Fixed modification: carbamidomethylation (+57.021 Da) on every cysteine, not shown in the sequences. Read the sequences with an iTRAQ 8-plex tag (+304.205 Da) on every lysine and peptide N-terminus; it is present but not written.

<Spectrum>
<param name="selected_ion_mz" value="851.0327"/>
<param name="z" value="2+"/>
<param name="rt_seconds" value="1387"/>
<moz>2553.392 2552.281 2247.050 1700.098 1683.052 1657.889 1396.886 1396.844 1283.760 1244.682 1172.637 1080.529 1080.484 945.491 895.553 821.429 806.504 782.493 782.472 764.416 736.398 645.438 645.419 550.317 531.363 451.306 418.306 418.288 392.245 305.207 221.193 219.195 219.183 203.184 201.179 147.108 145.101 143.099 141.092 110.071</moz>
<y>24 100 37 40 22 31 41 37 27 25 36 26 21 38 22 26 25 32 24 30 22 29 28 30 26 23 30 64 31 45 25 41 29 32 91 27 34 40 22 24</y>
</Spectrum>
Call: ILNHLIQNK (fairly confident)
Chemical formula: C63[13C]14H133N21[15N]2O19
Precursor mass error: -2.9 ppm
Cleavages seen: 4 of 8
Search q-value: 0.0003
Observed mass: 1700.051 Da
Order not shown by the fragments: L2-N3, I6-K9
Ions assigned:
m/z 806.504: y4
m/z 1283.760: y8
m/z 418.288: b1 +I
m/z 645.419: b3 +LN
m/z 782.493: b4 +H
m/z 895.553: b5 +L
m/z 110.071: immonium H

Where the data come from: Derived from Arachis hypogaea. The enzyme used for digestion was trypsin. Instrument for these spectra: TripleTOF 5600.